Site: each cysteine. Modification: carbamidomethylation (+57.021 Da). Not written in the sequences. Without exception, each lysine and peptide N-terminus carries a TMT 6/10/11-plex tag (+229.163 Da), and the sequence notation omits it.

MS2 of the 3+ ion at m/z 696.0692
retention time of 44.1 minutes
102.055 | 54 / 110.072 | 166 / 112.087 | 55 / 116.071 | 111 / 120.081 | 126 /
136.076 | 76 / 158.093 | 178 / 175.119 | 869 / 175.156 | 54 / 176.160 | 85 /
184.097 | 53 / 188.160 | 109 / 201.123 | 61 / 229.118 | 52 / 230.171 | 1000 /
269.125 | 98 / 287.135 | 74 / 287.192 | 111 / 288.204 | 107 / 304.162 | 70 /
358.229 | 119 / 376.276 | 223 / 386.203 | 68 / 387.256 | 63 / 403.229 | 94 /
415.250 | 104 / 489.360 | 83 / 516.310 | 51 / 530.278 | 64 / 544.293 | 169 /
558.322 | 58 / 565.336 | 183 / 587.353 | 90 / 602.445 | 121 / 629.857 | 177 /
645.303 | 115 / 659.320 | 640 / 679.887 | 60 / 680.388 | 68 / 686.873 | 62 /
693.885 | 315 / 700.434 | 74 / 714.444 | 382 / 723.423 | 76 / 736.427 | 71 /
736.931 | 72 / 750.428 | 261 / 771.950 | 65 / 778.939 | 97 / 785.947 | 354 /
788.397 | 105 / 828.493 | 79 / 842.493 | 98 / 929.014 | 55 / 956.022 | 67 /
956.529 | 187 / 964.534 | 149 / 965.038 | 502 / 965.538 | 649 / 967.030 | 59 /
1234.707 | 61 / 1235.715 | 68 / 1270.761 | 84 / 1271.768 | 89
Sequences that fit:
#1 GQEDLKEQLAIVER, 99%
Modifications: only the fixed ones | Theoretical neutral mass: 2085.1836 Da | Error: +1.1 ppm | Bonds covered: 12 of 13 | Precursor neutral mass: 2085.186 Da
Peak assignments:
intact tag: 230.17
y_1: 175.12
b_4: 659.32
y_10^2+: 714.44
b_10^2+: 785.95
b_8^2+: 693.89
b_9^2+: 750.43
b_6^2+: 565.34
y_1-17: 158.09
b_7^2+: 629.86
b_3: 544.29
b_1: 287.19
b_2: 415.25
b_11^2+: 842.49
y_3: 403.23
y_5: 587.35
y_7: 828.49
y_2-17: 287.14
y_6: 700.43
y_2: 304.16
y_3-17: 386.20
y_11^2+: 771.95
a_2: 387.26
internal DL-28: 201.12
R-17 immonium: 112.09
E immonium: 102.06
internal DL: 229.12
y_4: 516.31

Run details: The biological material was derived from Mus musculus. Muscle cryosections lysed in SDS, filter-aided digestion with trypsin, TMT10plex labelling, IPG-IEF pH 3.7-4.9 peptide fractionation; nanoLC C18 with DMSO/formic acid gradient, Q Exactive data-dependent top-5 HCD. Conditions of this sample: strain: C57BL/6 background; material: tibialis anterior muscle; health: mixed: healthy and Duchenne muscular dystrophy models; time: 80 weeks of age; multiplexed genotypes: wild type, mdx, mdx52 (3 mice each); fraction: IEF fraction 44. Protease: trypsin. The peptide ions were fragmented by HCD; the mass spectrometer was Q Exactive.